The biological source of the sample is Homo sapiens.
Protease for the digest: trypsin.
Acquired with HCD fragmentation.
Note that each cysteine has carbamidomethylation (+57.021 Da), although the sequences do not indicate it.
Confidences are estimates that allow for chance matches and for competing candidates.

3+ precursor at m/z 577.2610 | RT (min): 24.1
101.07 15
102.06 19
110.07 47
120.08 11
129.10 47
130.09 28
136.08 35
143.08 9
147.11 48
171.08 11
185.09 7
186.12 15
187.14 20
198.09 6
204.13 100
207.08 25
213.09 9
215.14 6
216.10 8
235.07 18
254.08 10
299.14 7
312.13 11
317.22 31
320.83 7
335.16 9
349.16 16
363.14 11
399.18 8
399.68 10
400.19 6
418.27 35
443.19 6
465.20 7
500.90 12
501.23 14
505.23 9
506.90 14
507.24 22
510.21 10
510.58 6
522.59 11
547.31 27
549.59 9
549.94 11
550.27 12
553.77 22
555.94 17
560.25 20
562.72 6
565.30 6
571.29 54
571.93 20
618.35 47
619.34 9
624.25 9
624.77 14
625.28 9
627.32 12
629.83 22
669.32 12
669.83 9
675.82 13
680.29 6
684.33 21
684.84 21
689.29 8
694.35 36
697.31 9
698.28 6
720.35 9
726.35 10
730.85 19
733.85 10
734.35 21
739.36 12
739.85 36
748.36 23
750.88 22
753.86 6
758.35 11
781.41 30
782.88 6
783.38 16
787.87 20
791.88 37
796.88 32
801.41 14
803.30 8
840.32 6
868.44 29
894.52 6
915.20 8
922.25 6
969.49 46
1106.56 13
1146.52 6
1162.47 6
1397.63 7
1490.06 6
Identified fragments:
101.07: imm. Q
102.06: imm. E
110.07: imm. H
120.08: imm. F
129.10: y(1)-H2O
130.09: y(1)-NH3
136.08: imm. Y
147.11: y(1)
171.08: b(2)-CH4SO
186.12: y(2)-H2O
187.14: internal-TL-CO
198.09: internal-SQ-H2O
204.13: y(2)
207.08: a(2)
215.14: internal-TL
216.10: internal-SQ
235.07: b(2)
299.14: b(3)-CH4SO
317.22: y(3)
363.14: b(3)
399.18: internal-NFH
418.27: y(4)
465.20: internal-YAET
547.31: y(5)
553.77: y(10)^2+
555.94: precursor-CH4SO^3+
560.25: b(5)-CH4SO
618.35: y(6)
624.25: b(5)
627.32: y(11)^2+
675.82: y(12)-NH3^2+
684.33: y(12)^2+
697.31: b(6)-CH4SO
698.28: b(12)-H2O^2+
739.36: y(13)-H2O^2+
739.85: y(13)-NH3^2+
748.36: y(13)^2+
781.41: y(7)
782.88: y(14)-H2O^2+
791.88: y(14)^2+
868.44: y(8)
969.49: y(9)
1106.56: y(10)
Interpretation: M[Oxidation]SQNFHTSYAETLGK
Conf.: 90%
Formula: C74H112N20O26S; Calculated monoisotopic mass: 1728.7777 Da; Precursor mass error: -9.6 ppm; Intensity explained: 58%; Species: Homo sapiens